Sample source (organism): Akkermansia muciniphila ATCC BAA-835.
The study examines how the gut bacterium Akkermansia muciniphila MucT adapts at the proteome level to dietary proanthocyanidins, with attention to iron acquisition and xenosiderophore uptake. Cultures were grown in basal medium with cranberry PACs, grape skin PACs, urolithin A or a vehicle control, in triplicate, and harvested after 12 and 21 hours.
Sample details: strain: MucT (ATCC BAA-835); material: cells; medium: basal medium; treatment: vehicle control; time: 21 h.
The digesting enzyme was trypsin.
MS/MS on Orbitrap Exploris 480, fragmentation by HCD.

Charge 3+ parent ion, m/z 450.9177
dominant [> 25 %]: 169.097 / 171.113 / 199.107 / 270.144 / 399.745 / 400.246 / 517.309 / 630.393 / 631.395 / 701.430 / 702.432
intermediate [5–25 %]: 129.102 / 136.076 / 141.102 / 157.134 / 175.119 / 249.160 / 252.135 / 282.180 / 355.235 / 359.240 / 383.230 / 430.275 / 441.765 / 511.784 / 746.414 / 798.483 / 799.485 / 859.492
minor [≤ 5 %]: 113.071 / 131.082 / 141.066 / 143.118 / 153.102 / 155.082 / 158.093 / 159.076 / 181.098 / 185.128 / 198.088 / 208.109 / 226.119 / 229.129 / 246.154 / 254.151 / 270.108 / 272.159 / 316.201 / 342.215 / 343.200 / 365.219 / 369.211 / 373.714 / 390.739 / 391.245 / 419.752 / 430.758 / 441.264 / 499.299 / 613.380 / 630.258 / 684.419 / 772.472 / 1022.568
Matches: {"GTGLYLDTNIKR": 0.90}
PTMs: none
Share of listed intensity explained: 14%
Bond coverage: 6 of 11
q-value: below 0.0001
Measured neutral mass: 1349.731 Da
Order not shown by the fragments: G1-T2, G3-L4, T8-K11
Peak annotations: 131.082 is a2; 136.076 is Y immonium; 141.066 is b2-H2O; 158.093 is y1-NH3; 159.076 is b2; 175.119 is y1; 198.088 is b3-H2O; 316.201 is y5++; 373.714 is y6++; 511.784 is y8++; 613.380 is y5-H2O; 631.395 is y5; 746.414 is y6; 859.492 is y7; 1022.568 is y8
Likely interfering peptide: TPALSALAR, 2+, precursor 450.27. Ions: 199.107 is b2; 246.154 is y2; 270.144 is b3; 359.240 is y3; 383.230 is b4; 430.275 is y4; 517.309 is y5; 630.393 is y6; 701.430 is y7; 798.483 is y8